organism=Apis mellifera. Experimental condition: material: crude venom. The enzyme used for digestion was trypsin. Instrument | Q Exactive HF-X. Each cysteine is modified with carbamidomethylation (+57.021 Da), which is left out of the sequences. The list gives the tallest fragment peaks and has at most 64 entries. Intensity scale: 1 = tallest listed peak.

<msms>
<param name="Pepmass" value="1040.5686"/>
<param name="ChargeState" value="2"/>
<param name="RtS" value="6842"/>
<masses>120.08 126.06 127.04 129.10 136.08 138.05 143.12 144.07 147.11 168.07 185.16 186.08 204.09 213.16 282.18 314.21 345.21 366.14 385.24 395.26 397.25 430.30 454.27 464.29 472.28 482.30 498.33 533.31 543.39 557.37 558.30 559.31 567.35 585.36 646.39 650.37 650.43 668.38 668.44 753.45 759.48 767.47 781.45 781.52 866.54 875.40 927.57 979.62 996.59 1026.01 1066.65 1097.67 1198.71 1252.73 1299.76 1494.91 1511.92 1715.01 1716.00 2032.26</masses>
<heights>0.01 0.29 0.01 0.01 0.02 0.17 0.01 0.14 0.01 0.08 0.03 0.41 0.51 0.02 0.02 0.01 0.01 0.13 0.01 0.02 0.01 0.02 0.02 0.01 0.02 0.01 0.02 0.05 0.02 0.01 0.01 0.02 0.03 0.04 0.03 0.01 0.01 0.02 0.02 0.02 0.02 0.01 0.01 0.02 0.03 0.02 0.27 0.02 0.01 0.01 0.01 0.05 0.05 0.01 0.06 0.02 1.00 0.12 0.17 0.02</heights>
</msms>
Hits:
#1 VLTTGLPALISWIK with O-linked sugar of composition HexNAc2Hex1 (+568.212 Da); the site is not settled (confidence 90%)
Assigned peaks:
y1-H2O: 129.10
oxonium HexNAc fragment: 138.05
oxonium HexNAc fragment: 144.07
y1: 147.11
oxonium HexNAc-2H2O: 168.07
a2: 185.16
oxonium HexNAc-H2O: 186.08
oxonium HexNAc: 204.09
b2: 213.16
internal LPA: 282.18
b3: 314.21
oxonium HexHexNAc: 366.14
internal ALIS: 385.24
internal LPAL: 395.26
b4-H2O: 397.25
b5-H2O: 454.27
y8^2: 464.29
b5: 472.28
internal PALIS: 482.30
y4: 533.31
a6: 557.37
b6-H2O: 567.35
b6: 585.36
y5: 646.39
internal PALISW: 668.38
b8: 753.45
y6: 759.48
b9: 866.54
y8: 927.57
b10: 979.62
b11: 1066.65
y10: 1097.67
y11: 1198.71
b12: 1252.73
y12: 1299.76
Y0: 1511.92
Y1: 1715.01
Y1 13C: 1716.00